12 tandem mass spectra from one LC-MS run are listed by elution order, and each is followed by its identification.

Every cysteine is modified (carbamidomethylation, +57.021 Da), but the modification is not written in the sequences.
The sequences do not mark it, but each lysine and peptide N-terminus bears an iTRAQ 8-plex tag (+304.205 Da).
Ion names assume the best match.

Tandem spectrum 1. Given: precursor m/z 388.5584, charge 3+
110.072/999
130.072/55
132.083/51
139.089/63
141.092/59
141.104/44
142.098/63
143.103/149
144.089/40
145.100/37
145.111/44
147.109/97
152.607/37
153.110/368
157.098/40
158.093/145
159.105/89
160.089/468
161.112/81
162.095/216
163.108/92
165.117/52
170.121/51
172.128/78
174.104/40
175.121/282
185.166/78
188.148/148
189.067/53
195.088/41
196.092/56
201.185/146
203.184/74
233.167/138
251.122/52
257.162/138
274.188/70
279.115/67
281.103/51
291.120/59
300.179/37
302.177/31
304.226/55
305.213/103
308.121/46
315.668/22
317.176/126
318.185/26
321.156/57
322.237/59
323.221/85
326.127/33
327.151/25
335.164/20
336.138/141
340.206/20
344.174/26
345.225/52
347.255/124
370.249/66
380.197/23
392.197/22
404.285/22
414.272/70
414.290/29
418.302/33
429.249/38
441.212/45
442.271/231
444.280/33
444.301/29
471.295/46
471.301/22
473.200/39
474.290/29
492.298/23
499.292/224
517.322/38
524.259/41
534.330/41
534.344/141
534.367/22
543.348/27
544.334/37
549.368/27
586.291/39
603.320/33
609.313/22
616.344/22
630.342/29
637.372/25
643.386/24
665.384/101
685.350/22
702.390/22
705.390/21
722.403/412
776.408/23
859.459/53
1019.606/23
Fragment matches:
| m/z | ion |
|---|---|
| 175.12 | y_1 |
| 274.19 | y_2 |
| 534.34 | y_4 |
| 665.38 | y_5 |
| 722.40 | y_6 |
| 442.27 | b_1 |
| 499.29 | b_2 |
| 630.34 | b_3 |
| 315.67 | b_3++ |
| 158.09 | y_1-NH3 |
| 257.16 | y_2-NH3 |
| 370.25 | y_3-NH3 |
| 517.32 | y_4-NH3 |
| 380.20 | b_4-H2O++ |
| 414.27 | a_1 |
| 471.30 | a_2 |
| 336.14 | internal-GMF |
| 110.07 | imm. H |
| 305.21 | whole tag |
Candidates, best first:
1. HGMFLVR (prob. 0.95)
Precursor mass error: -4.6 ppm; Species: Mus musculus; Neutral mass: 1162.653 Da; Residues whose order the peaks leave open: F4-L5

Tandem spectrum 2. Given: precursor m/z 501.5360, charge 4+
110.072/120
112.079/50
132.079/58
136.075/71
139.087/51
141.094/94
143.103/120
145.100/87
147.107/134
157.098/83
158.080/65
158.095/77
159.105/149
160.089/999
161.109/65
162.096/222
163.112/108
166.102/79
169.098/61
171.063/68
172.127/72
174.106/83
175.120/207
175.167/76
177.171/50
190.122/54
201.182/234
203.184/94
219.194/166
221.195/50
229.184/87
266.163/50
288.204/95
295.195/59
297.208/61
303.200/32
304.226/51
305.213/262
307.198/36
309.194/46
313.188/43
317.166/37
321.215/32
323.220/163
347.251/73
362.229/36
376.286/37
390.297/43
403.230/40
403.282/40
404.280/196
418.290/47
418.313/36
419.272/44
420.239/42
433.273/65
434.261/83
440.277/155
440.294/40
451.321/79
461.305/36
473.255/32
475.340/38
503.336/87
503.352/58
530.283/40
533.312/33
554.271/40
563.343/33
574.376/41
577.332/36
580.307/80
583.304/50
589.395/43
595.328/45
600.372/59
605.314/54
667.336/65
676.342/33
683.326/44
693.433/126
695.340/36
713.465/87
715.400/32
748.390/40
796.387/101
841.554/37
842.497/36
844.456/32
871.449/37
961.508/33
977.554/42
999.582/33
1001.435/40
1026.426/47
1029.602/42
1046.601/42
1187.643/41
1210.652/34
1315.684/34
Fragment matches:
| m/z | ion |
|---|---|
| 175.12 | y_1 |
| 288.20 | y_2 |
| 580.31 | y_4 |
| 667.34 | y_5 |
| 796.39 | y_6 |
| 404.28 | b_1 |
| 503.35 | b_2 |
| 574.38 | b_3 |
| 158.10 | y_1-NH3 |
| 1210.65 | y_7-H2O |
| 376.29 | a_1 |
| 136.08 | imm. Y |
| 305.21 | whole tag |
Candidates, best first:
1. VVANSKESYELR (prob. 0.90)
Precursor mass error: -8.0 ppm; Species: Mus musculus; Neutral mass: 2002.115 Da; Residues whose order the peaks leave open: N4-K6, Y9-E10

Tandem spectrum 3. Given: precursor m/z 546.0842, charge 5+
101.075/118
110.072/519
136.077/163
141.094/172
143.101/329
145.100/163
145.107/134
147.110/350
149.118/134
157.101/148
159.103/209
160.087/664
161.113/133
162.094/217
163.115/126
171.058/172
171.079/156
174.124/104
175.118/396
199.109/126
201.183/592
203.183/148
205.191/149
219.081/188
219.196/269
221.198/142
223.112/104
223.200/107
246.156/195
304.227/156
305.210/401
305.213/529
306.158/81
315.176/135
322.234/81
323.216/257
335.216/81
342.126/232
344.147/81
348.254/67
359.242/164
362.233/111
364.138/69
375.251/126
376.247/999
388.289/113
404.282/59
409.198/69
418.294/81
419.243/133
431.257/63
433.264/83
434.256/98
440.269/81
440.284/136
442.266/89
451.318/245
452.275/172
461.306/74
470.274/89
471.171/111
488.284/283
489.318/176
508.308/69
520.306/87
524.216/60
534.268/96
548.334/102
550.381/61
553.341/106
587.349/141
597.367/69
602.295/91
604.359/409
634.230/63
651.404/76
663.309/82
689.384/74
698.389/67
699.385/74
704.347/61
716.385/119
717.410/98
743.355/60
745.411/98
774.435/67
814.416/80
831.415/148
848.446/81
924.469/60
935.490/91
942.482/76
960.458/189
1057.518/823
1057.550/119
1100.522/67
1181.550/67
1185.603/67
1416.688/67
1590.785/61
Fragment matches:
| m/z | ion |
|---|---|
| 175.12 | y_1 |
| 246.16 | y_2 |
| 359.24 | y_3 |
| 488.28 | y_4 |
| 587.35 | y_5 |
| 716.39 | y_6 |
| 831.42 | y_7 |
| 960.46 | y_8 |
| 1057.52 | y_9 |
| 745.41 | y_10++ |
| 376.25 | b_1 |
| 604.36 | b_3 |
| 1100.52 | b_7 |
| 470.27 | y_4-H2O |
| 698.39 | y_6-H2O |
| 348.25 | a_1 |
| 342.13 | internal-PED |
| 344.15 | internal-DEV |
| 471.17 | internal-PEDE |
| 110.07 | imm. H |
| 136.08 | imm. Y |
| 305.21 | whole tag |
Candidates, best first:
1. ALDMSYDHKPEDEVELAR (prob. 0.99)
Precursor mass error: +0.1 ppm; Species: Mus musculus; Neutral mass: 2725.385 Da; Residues whose order the peaks leave open: L2-D3, M4-D7

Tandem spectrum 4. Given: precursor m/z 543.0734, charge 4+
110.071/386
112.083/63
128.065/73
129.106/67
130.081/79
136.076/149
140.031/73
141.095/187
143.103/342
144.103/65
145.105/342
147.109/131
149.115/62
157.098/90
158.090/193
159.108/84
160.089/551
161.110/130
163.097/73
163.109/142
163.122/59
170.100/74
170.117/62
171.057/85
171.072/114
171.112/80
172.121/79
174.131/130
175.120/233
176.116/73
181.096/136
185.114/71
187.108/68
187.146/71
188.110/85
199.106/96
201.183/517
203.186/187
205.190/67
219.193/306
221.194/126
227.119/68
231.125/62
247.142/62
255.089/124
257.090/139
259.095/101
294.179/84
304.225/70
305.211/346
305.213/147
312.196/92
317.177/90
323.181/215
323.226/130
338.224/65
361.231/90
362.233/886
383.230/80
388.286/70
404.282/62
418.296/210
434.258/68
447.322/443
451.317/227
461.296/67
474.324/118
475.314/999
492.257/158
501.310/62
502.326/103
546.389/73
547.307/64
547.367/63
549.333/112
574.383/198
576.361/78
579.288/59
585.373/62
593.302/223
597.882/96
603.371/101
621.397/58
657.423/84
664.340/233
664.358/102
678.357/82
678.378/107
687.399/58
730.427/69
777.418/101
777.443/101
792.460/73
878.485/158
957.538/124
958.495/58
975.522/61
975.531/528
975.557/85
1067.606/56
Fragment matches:
| m/z | ion |
|---|---|
| 175.12 | y_1 |
| 492.26 | y_4 |
| 593.30 | y_5 |
| 664.34 | y_6 |
| 777.42 | y_7 |
| 975.53 | y_9 |
| 362.23 | b_1 |
| 475.31 | b_2 |
| 574.38 | b_3 |
| 597.88 | b_6++ |
| 158.09 | y_1-NH3 |
| 958.50 | y_9-NH3 |
| 657.42 | b_4-H2O |
| 447.32 | a_2 |
| 546.39 | a_3 |
| 305.21 | whole tag |
Candidates, best first:
1. GLVTSKPTLATMSVR (prob. 0.99)
Precursor mass error: -7.7 ppm; Species: Mus musculus; Neutral mass: 2168.264 Da; Residues whose order the peaks leave open: T4-K6, P7-T8, M12-V14

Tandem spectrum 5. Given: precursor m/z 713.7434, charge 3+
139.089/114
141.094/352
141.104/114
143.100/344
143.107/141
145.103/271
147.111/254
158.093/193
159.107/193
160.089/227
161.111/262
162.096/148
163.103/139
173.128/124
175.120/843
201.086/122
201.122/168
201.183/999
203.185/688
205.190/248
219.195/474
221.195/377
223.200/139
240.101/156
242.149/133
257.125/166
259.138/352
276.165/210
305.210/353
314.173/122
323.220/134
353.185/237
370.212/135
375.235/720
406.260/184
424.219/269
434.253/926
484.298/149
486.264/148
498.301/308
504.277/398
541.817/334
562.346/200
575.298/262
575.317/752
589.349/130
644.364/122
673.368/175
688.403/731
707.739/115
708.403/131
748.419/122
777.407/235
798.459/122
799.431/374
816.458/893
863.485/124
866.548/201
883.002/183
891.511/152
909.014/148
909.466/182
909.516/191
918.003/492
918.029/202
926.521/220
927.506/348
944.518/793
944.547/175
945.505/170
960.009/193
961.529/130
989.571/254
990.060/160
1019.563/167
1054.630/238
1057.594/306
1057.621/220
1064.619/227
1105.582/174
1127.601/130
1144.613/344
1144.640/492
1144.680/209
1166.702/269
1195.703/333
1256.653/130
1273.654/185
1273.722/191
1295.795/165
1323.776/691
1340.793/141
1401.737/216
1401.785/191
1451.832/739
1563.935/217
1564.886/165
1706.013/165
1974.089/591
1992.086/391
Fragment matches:
| m/z | ion |
|---|---|
| 175.12 | y_1 |
| 276.17 | y_2 |
| 375.24 | y_3 |
| 504.28 | y_4 |
| 575.32 | y_5 |
| 688.40 | y_6 |
| 816.46 | y_7 |
| 944.52 | y_8 |
| 1057.59 | y_9 |
| 1144.64 | y_10 |
| 1273.65 | y_11 |
| 434.25 | b_1 |
| 866.55 | b_2 |
| 498.30 | b_3++ |
| 541.82 | b_4++ |
| 1195.70 | b_5 |
| 1323.78 | b_6 |
| 1451.83 | b_7 |
| 1564.89 | b_8 |
| 883.00 | b_10++ |
| 158.09 | y_1-NH3 |
| 259.14 | y_2-NH3 |
| 486.26 | y_4-H2O |
| 798.46 | y_7-H2O |
| 799.43 | y_7-NH3 |
| 926.52 | y_8-H2O |
| 927.51 | y_8-NH3 |
| 1127.60 | y_10-NH3 |
| 1256.65 | y_11-NH3 |
| 1064.62 | b_4-H2O |
| 589.35 | b_5-H2O++ |
| 406.26 | a_1 |
| 707.74 | precursor-H2O+++ |
| 173.13 | internal-SL-CO |
| 201.09 | internal-AE |
| 201.12 | internal-SL |
| 242.15 | internal-LQ |
| 257.13 | internal-QQ |
| 314.17 | internal-LAE |
| 562.35 | internal-KE |
| 305.21 | whole tag |
Candidates, best first:
1. EKESLQQLAEVTR (prob. 0.99)
Precursor mass error: -3.4 ppm; Species: Mus musculus; Neutral mass: 2138.208 Da; Residues whose order the peaks leave open: none

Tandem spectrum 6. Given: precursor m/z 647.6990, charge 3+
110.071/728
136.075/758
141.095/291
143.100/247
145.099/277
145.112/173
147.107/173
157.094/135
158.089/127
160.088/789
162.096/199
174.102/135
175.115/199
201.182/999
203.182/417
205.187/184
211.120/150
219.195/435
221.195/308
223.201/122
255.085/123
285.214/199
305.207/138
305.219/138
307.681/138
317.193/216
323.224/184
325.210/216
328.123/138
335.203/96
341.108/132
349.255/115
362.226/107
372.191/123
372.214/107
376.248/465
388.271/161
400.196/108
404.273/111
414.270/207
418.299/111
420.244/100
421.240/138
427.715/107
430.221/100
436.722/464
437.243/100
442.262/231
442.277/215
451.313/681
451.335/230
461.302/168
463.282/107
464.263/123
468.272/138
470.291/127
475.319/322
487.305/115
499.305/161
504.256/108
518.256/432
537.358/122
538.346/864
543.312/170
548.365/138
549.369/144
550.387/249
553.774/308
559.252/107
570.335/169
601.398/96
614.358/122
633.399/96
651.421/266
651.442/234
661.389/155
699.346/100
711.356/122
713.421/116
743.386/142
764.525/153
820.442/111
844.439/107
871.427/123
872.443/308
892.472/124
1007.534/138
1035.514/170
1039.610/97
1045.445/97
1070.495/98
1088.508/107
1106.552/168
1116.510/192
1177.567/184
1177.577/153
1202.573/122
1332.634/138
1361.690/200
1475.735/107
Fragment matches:
| m/z | ion |
|---|---|
| 451.31 | y_1 |
| 538.35 | y_2 |
| 651.44 | y_3 |
| 764.53 | y_4 |
| 442.28 | b_1 |
| 543.31 | b_2 |
| 614.36 | b_3 |
| 307.68 | b_3++ |
| 743.39 | b_4 |
| 872.44 | b_5 |
| 436.72 | b_5++ |
| 1035.51 | b_6 |
| 518.26 | b_6++ |
| 1106.55 | b_7 |
| 553.77 | b_7++ |
| 1177.58 | b_8 |
| 427.72 | b_5-H2O++ |
| 414.27 | a_1 |
| 110.07 | imm. H |
| 136.08 | imm. Y |
Candidates, best first:
1. HTAEEYAALLSK (prob. 0.99)
Precursor mass error: -4.0 ppm; Species: Mus musculus; Neutral mass: 1940.075 Da; Residues whose order the peaks leave open: none

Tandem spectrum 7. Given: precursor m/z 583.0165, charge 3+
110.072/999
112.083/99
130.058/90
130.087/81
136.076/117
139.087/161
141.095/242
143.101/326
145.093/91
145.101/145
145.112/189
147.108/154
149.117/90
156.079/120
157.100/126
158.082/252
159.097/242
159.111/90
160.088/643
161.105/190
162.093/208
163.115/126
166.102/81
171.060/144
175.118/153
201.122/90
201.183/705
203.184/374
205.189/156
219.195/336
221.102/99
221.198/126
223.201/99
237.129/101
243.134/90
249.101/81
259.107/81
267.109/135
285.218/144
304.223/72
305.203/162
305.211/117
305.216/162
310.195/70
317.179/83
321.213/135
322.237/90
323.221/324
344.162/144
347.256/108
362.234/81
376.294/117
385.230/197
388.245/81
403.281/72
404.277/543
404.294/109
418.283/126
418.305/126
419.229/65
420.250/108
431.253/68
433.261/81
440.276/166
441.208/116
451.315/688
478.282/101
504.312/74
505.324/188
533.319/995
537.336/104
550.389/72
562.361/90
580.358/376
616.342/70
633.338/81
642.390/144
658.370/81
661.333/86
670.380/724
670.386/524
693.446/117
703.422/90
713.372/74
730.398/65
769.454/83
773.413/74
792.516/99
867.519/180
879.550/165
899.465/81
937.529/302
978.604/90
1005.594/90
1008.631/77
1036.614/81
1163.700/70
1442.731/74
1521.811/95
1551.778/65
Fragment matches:
| m/z | ion |
|---|---|
| 451.32 | y_1 |
| 580.36 | y_2 |
| 693.45 | y_3 |
| 792.52 | y_4 |
| 879.55 | y_5 |
| 440.28 | y_5++ |
| 978.60 | y_6 |
| 404.28 | b_1 |
| 533.32 | b_2 |
| 670.38 | b_3 |
| 769.45 | b_4 |
| 385.23 | b_4++ |
| 478.28 | b_6++ |
| 562.36 | y_2-H2O |
| 388.25 | y_4-NH3++ |
| 937.53 | b_6-H2O |
| 1036.61 | b_7-H2O |
| 376.29 | a_1 |
| 505.32 | a_2 |
| 642.39 | a_3 |
| 110.07 | imm. H |
| 305.21 | whole tag |
Candidates, best first:
1. VEHVVSVLEK (prob. 0.90)
Precursor mass error: -12.8 ppm; Species: Mus musculus; Neutral mass: 1746.028 Da; Residues whose order the peaks leave open: none

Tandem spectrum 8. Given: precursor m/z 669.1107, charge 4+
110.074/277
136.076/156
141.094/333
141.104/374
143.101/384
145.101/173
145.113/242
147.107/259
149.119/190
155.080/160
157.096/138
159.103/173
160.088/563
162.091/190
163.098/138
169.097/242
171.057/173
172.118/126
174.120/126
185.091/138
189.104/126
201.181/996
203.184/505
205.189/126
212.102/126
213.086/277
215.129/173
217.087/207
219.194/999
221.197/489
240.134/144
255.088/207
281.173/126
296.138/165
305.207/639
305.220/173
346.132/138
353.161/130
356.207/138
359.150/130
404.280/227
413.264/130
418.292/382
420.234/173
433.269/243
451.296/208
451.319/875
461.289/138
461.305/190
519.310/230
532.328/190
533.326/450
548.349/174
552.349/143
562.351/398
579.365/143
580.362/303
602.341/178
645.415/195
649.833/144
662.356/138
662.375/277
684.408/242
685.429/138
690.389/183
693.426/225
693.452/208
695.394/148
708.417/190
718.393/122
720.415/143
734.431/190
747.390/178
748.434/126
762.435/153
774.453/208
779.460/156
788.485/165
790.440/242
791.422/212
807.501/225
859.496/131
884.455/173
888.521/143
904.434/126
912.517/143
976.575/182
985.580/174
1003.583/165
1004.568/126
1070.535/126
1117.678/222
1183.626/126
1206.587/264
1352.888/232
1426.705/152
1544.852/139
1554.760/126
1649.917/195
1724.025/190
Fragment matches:
| m/z | ion |
|---|---|
| 451.32 | y_1 |
| 579.37 | y_2 |
| 708.42 | y_3 |
| 779.46 | y_4 |
| 433.27 | b_1 |
| 747.39 | b_4 |
| 884.46 | b_5 |
| 1070.54 | b_6 |
| 1183.63 | b_7 |
| 649.83 | b_8++ |
| 1426.71 | b_9 |
| 1554.76 | b_10 |
| 562.35 | y_2-NH3 |
| 762.44 | y_4-NH3 |
| 110.07 | imm. H |
Candidates, best first:
1. QAQDHWLDQQLNIAEQK (prob. 0.99)
Precursor mass error: +0.2 ppm; Species: Mus musculus; Neutral mass: 2672.414 Da; Residues whose order the peaks leave open: A2-D4, L11-I13

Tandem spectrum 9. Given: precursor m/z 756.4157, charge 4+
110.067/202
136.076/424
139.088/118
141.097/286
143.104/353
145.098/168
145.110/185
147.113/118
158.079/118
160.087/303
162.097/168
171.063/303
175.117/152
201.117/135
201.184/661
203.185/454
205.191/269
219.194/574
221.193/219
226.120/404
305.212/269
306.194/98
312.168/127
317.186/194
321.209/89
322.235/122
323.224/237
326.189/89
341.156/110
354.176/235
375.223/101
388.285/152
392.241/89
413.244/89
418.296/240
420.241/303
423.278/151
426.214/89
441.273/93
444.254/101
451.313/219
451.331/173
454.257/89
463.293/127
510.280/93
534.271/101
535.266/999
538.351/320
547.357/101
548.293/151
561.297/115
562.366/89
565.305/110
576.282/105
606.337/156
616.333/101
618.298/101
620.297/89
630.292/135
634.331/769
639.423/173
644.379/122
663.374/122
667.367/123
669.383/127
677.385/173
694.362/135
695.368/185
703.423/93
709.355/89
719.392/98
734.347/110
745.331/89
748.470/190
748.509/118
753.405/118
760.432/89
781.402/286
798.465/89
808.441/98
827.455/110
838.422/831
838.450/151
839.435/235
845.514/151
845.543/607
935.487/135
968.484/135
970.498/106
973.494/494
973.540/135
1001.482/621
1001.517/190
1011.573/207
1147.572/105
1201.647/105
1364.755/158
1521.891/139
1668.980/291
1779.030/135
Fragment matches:
| m/z | ion |
|---|---|
| 451.31 | y_1 |
| 538.35 | y_2 |
| 845.54 | y_5 |
| 423.28 | y_5++ |
| 639.42 | y_6++ |
| 1521.89 | y_8 |
| 1668.98 | y_9 |
| 1011.57 | y_12++ |
| 420.24 | b_1 |
| 535.27 | b_2 |
| 634.33 | b_3 |
| 781.40 | b_4 |
| 838.42 | b_5 |
| 1001.48 | b_6 |
| 1779.03 | y_10-H2O |
| 616.33 | b_3-H2O |
| 392.24 | a_1 |
| 606.34 | a_3 |
| 753.41 | a_4 |
| 973.49 | a_6 |
| 354.18 | internal-PQQ |
| 630.29 | internal-PQQFE |
| 136.08 | imm. Y |
| 305.21 | whole tag |
Candidates, best first:
1. DDVFGYPQQFEDKPPLSK (prob. 0.99)
Precursor mass error: +4.0 ppm; Species: Mus musculus; Neutral mass: 3021.634 Da; Residues whose order the peaks leave open: P7-Q9, E11-D12, P14-L16

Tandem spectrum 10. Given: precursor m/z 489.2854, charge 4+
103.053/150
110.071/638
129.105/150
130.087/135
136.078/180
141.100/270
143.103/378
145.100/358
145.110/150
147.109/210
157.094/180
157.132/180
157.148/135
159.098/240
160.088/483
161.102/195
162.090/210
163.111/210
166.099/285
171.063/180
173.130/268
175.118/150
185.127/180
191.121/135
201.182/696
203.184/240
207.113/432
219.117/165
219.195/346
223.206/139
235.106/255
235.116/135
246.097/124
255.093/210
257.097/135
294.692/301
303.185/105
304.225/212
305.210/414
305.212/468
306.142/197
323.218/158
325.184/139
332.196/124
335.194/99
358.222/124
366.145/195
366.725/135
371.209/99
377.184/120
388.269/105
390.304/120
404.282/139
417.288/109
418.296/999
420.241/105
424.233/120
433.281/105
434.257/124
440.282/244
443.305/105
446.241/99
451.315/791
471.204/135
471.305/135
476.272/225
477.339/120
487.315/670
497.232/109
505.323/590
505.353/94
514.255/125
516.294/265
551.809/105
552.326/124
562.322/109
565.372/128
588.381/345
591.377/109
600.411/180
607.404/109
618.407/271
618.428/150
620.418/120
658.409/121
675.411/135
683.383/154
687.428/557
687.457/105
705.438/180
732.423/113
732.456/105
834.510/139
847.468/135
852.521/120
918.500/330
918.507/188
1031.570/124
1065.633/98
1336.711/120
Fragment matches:
| m/z | ion |
|---|---|
| 451.32 | y_1 |
| 588.38 | y_2 |
| 294.69 | y_2++ |
| 675.41 | y_3 |
| 732.42 | y_4 |
| 366.73 | y_4++ |
| 847.47 | y_5 |
| 424.23 | y_5++ |
| 918.50 | y_6 |
| 1031.57 | y_7 |
| 516.29 | y_7++ |
| 551.81 | y_8++ |
| 1336.71 | y_10 |
| 446.24 | y_10+++ |
| 418.30 | b_1 |
| 505.32 | b_2 |
| 618.41 | b_3 |
| 705.44 | b_4 |
| 852.52 | b_5 |
| 487.32 | b_2-H2O |
| 600.41 | b_3-H2O |
| 687.43 | b_4-H2O |
| 834.51 | b_5-H2O |
| 390.30 | a_1 |
| 477.34 | a_2 |
| 306.14 | internal-SFA |
| 332.20 | internal-FAL |
| 110.07 | imm. H |
| 305.21 | whole tag |
Candidates, best first:
1. LSLSFALADGSHK (prob. 0.99)
Precursor mass error: -1.0 ppm; Species: Mus musculus; Neutral mass: 1953.112 Da; Residues whose order the peaks leave open: none

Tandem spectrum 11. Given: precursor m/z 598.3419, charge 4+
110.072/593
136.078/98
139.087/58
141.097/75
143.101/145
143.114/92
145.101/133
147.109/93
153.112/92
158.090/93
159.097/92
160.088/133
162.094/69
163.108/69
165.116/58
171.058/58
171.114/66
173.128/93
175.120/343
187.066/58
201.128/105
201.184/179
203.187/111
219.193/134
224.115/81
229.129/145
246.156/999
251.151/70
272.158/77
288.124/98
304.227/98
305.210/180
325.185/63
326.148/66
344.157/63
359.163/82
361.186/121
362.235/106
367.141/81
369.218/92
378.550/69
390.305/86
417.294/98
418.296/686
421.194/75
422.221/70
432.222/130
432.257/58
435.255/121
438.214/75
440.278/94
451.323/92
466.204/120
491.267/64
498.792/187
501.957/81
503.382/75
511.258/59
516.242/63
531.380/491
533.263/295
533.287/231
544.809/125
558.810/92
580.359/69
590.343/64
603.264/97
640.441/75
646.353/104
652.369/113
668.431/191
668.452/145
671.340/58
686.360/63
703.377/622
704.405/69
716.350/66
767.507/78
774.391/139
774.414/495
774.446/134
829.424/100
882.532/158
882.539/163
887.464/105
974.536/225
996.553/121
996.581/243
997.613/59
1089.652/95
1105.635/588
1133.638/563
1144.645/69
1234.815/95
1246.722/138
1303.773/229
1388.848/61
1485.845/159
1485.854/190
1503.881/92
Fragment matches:
| m/z | ion |
|---|---|
| 175.12 | y_1 |
| 246.16 | y_2 |
| 361.19 | y_3 |
| 432.22 | y_4 |
| 533.26 | y_5 |
| 646.35 | y_6 |
| 703.38 | y_7 |
| 774.41 | y_8 |
| 974.54 | y_10 |
| 1144.65 | y_12 |
| 418.30 | b_1 |
| 531.38 | b_2 |
| 668.43 | b_3 |
| 767.51 | b_4 |
| 882.53 | b_5 |
| 996.58 | b_6 |
| 498.79 | b_6++ |
| 1133.64 | b_7 |
| 378.55 | b_7+++ |
| 1246.72 | b_8 |
| 652.37 | b_9++ |
| 435.26 | b_9+++ |
| 1503.88 | b_11 |
| 501.96 | b_11+++ |
| 158.09 | y_1-NH3 |
| 229.13 | y_2-NH3 |
| 344.16 | y_3-NH3 |
| 516.24 | y_5-NH3 |
| 686.36 | y_7-NH3 |
| 558.81 | b_7-NH3++ |
| 1485.85 | b_11-H2O |
| 390.31 | a_1 |
| 503.38 | a_2 |
| 640.44 | a_3 |
| 1105.64 | a_7 |
| 171.11 | internal-IG |
| 251.15 | internal-LH |
| 466.20 | internal-HVDN |
| 110.07 | imm. H |
| 305.21 | whole tag |
Candidates, best first:
1. ILHVDNHIGISIAGLTADAR (prob. 0.99)
Precursor mass error: +0.0 ppm; Species: Mus musculus; Neutral mass: 2389.338 Da; Residues whose order the peaks leave open: none

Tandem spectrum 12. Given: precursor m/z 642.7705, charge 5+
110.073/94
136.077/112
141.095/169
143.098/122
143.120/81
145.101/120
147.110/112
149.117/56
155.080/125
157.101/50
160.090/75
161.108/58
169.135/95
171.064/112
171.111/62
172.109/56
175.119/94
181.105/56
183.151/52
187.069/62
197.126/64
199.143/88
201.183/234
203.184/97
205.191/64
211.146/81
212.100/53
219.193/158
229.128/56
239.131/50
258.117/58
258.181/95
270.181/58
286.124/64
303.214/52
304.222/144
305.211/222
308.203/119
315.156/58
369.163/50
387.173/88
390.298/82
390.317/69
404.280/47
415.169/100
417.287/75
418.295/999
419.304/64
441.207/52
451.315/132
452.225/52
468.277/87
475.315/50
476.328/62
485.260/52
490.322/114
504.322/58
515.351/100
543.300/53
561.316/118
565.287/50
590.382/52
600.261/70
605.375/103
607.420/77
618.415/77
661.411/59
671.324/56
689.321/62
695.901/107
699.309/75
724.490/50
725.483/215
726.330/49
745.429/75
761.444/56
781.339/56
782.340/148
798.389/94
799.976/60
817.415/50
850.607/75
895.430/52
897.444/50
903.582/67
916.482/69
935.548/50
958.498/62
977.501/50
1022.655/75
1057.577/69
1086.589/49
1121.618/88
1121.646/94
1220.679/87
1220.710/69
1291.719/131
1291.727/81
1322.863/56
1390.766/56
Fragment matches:
| m/z | ion |
|---|---|
| 451.32 | y_1 |
| 607.42 | y_2 |
| 935.55 | y_6 |
| 468.28 | y_6++ |
| 1121.62 | y_8 |
| 561.32 | y_8++ |
| 1220.68 | y_9 |
| 1291.73 | y_10 |
| 695.90 | y_11++ |
| 745.43 | y_12++ |
| 418.30 | b_1 |
| 515.35 | b_2 |
| 725.48 | b_4 |
| 1022.66 | b_7 |
| 590.38 | y_2-NH3 |
| 761.44 | y_4-H2O |
| 903.58 | b_6-H2O |
| 390.30 | a_1 |
| 270.18 | internal-VVA |
| 305.21 | whole tag |
Candidates, best first:
1. LPPLPVTPGMEGAGVVVAVGEGVGDRK (prob. 0.90)
Precursor mass error: +1.8 ppm; Species: Mus musculus; Neutral mass: 3208.816 Da; Residues whose order the peaks leave open: P3-L4, P5-T7, P8-V15, G20-E21, G22-D25

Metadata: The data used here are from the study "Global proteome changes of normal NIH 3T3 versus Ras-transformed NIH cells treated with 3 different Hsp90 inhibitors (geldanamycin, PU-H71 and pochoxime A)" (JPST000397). Taxon: Mus musculus. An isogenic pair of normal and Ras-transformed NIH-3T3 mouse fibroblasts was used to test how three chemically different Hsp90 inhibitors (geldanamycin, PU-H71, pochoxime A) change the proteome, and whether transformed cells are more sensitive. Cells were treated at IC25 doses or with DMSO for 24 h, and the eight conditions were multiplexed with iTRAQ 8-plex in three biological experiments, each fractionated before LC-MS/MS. Sample conditions: material: cultured fibroblast cells; time: 24 h treatment; medium: DMEM with 10% fetal bovine serum; mixed in run: normal NIH-3T3 and Ras-transformed NIH-3T3 cells treated with vehicle (DMSO), geldanamycin, PU-H71 or pochoxime A. Proteins were subjected to digestion with trypsin. What were the spectra measured on? TripleTOF 5600.